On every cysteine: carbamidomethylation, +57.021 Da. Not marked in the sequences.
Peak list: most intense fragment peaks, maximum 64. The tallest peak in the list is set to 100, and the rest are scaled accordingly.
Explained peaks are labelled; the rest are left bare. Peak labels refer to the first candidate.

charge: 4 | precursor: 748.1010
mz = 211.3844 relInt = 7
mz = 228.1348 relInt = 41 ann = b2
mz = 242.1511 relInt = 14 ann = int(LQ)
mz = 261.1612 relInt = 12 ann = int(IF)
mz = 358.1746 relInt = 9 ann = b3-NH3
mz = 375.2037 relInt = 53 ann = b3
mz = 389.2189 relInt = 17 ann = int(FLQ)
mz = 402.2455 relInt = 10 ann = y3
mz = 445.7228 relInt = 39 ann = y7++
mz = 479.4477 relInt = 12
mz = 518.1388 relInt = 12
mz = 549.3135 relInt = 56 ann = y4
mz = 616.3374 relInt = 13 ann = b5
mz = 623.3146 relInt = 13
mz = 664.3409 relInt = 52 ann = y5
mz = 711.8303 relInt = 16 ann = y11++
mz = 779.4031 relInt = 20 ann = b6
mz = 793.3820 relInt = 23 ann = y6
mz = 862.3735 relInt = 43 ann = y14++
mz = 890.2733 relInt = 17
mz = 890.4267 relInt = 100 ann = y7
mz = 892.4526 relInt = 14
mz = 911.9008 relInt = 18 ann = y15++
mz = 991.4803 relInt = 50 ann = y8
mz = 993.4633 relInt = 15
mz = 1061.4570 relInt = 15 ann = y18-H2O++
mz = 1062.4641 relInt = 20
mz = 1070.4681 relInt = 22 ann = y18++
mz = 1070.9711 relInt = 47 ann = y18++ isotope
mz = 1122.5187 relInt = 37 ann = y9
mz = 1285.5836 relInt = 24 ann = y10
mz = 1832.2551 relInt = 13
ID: NIFLQYASTEVDGEHYMTPEDFVQR (prob. 0.99)
Mods: none; Molecular formula: C133H193N33O44S; Theoretical neutral mass: 2988.3600 Da; Error: +5.0 ppm; Matched intensity: 86%; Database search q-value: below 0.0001; From protein: Electrogenic aspartate/glutamate antiporter SLC25A12, mitochondrial (Slc25a12, Q8BH59); Location: 18-42; Species: Mus musculus; Neutral mass: 2988.375 Da; Order not fixed by the main ion series: N1-I2, L4-Q5, S8-E10, D12-E14, V23-R25

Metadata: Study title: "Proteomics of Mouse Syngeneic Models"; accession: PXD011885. Sample origin: Mus musculus. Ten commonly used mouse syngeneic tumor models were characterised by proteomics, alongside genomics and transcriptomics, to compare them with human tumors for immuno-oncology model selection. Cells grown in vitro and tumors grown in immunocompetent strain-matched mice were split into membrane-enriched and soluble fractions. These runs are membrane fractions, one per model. Experimental condition: strain: RENCA; tumor type: renal cancer; extract: membrane-enriched fraction. Peptides were generated by digestion with trypsin. The fragmentation method was HCD, and the measurements were made on Q Exactive.